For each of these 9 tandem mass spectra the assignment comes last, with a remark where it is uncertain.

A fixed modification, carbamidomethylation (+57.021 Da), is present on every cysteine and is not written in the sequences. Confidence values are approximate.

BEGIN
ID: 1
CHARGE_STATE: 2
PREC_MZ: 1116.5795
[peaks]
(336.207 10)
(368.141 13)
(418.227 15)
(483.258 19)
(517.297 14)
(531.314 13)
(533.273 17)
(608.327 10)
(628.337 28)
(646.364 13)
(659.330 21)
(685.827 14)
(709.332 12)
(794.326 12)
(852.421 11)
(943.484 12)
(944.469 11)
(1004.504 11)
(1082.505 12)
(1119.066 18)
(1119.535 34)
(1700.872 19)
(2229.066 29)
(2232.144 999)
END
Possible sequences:
1. GFIQSLKDDPSQSANLLAEAK [90%]
Formula: C97H158N26O34
Assignments: 418.227 y(4), 531.314 y(5), 533.273 b(5), 646.364 b(6), 1004.504 b(9), 943.484 b(18)++, 628.337 b(6)-H2O, 2232.144 p

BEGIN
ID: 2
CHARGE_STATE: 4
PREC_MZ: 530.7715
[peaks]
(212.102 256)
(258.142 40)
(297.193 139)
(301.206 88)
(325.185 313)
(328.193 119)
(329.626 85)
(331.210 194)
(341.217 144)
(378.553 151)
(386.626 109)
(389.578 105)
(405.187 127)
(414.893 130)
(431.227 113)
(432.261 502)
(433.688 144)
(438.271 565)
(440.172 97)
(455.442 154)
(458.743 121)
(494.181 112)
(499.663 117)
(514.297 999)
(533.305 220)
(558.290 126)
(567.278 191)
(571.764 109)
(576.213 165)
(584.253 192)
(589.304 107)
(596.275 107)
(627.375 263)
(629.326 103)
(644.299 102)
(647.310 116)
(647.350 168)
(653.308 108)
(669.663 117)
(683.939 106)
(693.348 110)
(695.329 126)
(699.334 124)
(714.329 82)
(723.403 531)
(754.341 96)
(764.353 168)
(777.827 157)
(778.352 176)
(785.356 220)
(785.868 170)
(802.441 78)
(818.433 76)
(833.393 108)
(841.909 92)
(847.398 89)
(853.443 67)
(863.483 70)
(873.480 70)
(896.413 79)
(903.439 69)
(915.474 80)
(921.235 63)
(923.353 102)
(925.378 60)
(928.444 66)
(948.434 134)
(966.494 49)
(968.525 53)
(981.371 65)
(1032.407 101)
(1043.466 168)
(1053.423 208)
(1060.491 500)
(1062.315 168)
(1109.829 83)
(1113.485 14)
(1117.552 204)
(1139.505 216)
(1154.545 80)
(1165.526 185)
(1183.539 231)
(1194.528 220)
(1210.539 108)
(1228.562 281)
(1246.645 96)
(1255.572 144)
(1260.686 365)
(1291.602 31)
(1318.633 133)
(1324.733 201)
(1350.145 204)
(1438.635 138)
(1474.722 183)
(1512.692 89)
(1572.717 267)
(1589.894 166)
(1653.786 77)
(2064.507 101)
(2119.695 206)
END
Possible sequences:
1. PGGLLLGDVAPNFEANTTVGR, carrying a sodium ion in place of a proton (+21.982 Da) at an undetermined site [90%]
Assignments: 331.210 y(3), 432.261 y(4), 533.305 y(5), 647.350 y(6), 699.334 y(13)++, 1512.692 y(14), 785.356 y(15)++, 841.909 y(16)++, 212.102 b(3), 325.185 b(4), 438.271 b(5), 723.403 b(8), 629.326 y(6)-H2O, 1113.485 y(10)-NH3, 1210.539 y(11)-NH3, 833.393 y(16)-NH3++, 297.193 a(4), 341.217 int. GGLL

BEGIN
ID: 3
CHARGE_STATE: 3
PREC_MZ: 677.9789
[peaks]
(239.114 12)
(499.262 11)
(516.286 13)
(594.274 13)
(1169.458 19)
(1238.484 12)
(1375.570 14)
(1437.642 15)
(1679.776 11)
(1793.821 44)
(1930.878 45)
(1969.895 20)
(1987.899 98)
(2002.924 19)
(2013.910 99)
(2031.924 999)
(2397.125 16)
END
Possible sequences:
1. THNLEPYFESFINNLR with a calcium ion in place of two protons (+37.947 Da); the site is not settled [40%]
Assignments: 516.286 y(4), 1679.776 y(13), 1793.821 y(14), 1930.878 y(15), 239.114 b(2), 1169.458 b(9), 499.262 y(4)-NH3, 1238.484 b(10)-H2O, 2031.924 p

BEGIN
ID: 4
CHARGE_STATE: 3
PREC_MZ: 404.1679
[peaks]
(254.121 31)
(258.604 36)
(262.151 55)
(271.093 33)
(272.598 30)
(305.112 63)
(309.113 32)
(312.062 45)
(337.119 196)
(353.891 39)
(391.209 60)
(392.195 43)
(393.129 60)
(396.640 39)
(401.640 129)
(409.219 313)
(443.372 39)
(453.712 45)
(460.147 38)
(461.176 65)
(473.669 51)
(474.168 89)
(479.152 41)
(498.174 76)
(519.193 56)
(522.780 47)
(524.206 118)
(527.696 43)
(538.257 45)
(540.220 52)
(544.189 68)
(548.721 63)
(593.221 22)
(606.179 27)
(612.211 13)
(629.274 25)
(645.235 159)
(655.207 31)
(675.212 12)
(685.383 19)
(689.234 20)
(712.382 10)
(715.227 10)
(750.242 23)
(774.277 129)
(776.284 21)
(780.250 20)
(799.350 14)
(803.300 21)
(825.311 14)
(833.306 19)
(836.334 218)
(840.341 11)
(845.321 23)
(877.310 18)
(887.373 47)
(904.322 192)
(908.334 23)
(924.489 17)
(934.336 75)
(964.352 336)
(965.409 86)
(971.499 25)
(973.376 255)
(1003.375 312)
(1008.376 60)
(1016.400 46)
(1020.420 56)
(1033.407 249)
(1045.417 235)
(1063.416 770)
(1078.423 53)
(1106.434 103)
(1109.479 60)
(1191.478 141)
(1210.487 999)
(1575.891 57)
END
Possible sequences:
1. FVMQEEFSR with a calcium ion in place of two protons (+37.947 Da) (unlocalised) [90%]
Assignments: 262.151 y(2), 409.219 y(3), 538.257 y(4), 833.306 y(6), 964.352 y(7), 1063.416 y(8), 391.209 y(3)-H2O, 392.195 y(3)-NH3, 473.669 y(7)-H2O++, 474.168 y(7)-NH3++, 1045.417 y(8)-H2O, 1210.487 p

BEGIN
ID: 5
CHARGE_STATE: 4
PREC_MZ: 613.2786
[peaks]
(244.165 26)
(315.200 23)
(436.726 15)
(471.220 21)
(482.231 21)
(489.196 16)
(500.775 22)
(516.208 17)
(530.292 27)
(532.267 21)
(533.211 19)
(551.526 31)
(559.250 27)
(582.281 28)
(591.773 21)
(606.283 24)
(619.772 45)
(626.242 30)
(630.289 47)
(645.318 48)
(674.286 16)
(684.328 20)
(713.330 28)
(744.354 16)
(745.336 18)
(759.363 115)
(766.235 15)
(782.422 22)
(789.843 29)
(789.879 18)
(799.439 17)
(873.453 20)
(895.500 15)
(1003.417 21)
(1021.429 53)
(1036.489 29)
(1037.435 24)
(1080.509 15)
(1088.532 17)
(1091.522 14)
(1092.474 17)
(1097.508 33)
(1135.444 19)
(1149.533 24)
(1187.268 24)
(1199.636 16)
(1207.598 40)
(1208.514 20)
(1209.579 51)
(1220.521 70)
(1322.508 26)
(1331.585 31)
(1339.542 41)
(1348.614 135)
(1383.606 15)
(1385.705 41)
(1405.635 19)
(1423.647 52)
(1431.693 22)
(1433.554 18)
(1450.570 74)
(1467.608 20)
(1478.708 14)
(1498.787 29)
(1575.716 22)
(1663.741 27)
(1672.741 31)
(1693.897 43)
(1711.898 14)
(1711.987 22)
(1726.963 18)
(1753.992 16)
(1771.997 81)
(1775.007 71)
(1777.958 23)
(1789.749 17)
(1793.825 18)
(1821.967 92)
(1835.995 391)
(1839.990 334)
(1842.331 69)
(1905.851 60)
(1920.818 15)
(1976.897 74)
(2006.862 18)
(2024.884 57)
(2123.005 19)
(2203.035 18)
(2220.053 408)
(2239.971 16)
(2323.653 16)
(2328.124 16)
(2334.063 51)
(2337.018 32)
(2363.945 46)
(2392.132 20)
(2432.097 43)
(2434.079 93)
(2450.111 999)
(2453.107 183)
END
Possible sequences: no confident match

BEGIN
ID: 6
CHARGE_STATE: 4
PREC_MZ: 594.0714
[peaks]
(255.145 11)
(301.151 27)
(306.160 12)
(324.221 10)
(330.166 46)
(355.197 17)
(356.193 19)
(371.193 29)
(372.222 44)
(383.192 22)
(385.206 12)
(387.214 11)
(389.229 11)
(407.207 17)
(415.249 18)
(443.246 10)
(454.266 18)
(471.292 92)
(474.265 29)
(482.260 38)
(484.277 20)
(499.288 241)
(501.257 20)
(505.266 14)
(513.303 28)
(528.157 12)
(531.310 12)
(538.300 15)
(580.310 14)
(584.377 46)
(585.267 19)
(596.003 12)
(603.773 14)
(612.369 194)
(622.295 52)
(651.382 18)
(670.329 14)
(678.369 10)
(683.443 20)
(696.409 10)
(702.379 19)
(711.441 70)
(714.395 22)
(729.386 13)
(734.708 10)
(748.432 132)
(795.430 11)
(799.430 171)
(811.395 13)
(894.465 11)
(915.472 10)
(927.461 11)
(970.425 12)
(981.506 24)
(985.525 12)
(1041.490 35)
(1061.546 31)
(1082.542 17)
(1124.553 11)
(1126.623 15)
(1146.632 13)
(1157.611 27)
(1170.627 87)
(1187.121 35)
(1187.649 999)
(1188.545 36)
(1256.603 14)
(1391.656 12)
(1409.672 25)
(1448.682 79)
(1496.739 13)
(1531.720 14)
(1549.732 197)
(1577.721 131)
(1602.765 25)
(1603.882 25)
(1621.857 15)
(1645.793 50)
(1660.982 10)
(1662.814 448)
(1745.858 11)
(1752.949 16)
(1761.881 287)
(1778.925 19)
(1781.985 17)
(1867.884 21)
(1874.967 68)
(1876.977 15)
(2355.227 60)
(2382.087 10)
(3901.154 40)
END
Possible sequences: unassigned

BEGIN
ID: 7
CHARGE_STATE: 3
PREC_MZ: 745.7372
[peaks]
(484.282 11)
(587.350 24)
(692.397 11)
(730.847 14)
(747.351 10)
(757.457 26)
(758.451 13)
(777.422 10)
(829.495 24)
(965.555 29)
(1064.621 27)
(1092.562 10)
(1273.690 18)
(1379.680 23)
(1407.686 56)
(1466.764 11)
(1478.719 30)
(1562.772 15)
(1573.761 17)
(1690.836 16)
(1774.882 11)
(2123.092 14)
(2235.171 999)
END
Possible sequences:
1. LSAEQLRDEEVHAGLGELLR [90%]
Formula: C95H159N29O33
Assignments: 587.350 y(5), 757.457 y(7), 965.555 y(9), 1064.621 y(10), 1407.686 b(12), 1478.719 b(13), 2235.171 p

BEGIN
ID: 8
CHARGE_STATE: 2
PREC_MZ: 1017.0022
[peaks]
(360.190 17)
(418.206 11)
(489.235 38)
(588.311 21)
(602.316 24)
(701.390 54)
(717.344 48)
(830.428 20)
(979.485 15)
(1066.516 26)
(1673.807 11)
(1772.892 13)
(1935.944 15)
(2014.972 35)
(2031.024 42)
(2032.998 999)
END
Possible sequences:
1. PYVELDLHSYDLGIENR [99%]
Formula: C91H137N23O30
Assignments: 418.206 y(3), 588.311 y(5), 701.390 y(6), 979.485 y(8), 1066.516 y(9), 1673.807 y(14), 1772.892 y(15), 1935.944 y(16), 360.190 b(3), 489.235 b(4), 602.316 b(5), 717.344 b(6), 830.428 b(7), 2032.998 p

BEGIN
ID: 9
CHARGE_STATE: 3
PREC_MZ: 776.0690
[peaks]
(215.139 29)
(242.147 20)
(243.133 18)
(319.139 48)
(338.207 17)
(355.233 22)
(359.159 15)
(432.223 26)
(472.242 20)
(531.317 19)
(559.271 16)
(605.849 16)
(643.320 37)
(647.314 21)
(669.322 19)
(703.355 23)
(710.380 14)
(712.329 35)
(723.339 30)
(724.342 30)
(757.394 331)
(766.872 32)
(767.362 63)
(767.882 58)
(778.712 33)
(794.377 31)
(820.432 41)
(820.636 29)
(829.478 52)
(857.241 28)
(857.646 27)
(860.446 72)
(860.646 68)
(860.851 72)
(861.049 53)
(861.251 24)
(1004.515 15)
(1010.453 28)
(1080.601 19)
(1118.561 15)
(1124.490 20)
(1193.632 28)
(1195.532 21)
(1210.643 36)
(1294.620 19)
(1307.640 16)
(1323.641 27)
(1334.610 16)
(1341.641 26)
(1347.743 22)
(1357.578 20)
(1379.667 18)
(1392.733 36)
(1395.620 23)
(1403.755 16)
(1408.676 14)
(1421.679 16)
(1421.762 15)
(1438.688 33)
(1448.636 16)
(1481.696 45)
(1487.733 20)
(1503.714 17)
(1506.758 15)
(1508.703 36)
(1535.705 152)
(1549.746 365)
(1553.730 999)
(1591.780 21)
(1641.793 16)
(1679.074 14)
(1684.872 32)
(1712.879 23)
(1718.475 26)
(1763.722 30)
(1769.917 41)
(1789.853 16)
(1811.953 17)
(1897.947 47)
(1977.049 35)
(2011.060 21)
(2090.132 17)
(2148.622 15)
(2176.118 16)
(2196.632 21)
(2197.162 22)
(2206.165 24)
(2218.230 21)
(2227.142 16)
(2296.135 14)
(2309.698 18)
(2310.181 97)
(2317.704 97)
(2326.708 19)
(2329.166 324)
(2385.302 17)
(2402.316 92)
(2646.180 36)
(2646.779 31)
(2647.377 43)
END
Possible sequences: not identified

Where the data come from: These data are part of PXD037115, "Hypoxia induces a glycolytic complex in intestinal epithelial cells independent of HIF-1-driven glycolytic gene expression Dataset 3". Sample organism: Homo sapiens. Protein digestion was performed with trypsin. The mass spectrometer was Q Exactive. Fragment m/z values are singly charged equivalents where a charge could be assigned, and as recorded otherwise.